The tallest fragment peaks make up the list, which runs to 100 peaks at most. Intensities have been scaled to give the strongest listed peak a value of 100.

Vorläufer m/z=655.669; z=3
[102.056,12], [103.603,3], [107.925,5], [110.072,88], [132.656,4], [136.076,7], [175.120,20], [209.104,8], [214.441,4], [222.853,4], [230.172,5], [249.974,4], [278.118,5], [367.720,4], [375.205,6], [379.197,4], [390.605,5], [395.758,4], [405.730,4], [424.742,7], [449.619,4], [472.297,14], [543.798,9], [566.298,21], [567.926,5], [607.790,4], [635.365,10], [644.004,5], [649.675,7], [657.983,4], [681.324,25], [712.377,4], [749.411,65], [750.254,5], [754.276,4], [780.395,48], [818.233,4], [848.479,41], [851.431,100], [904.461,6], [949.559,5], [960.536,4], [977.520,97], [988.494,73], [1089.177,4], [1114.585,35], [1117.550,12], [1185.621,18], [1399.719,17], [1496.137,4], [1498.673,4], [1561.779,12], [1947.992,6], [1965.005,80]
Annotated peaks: 175.120 y1 | 566.298 y4 | 681.324 y5 | 780.395 y6 | 851.431 y7 | 988.494 y8 | 472.297 b2 | 635.365 b3 | 749.411 b4 | 848.479 b5 | 977.520 b6 | 1114.585 b7 | 1185.621 b8 | 1399.719 b10 | 649.675 p-H2O+++ | 1965.005 p | 209.104 int HA | 278.118 int YN | 102.056 immonium E | 110.072 immonium H | 136.076 immonium Y | 230.172 intact tag
Match: (tmt)-IEYNVEHAVDYVER (99%)
Mods: a TMT 6/10/11-plex tag on the N-terminus; Chemical formula: C85[13C]4H134N21[15N]O28; Monoisotopic mass: 1963.9842 Da; Cleavages seen: 10 of 13; Neutral mass: 1963.985 Da; Order taken from the database: I1-E2, Y11-E13

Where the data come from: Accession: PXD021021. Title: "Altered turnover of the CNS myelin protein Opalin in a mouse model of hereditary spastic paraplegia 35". Organism: Mus musculus. Conditions of this sample: material: brain myelin; mixed conditions: wild type and FA2H knockout at 6, 13 and 17 months. Protein digestion was performed with trypsin. Mass spectrometer used: LTQ Orbitrap Velos. Processing: isotope clusters collapsed and converted to charge 1; other peaks left as measured.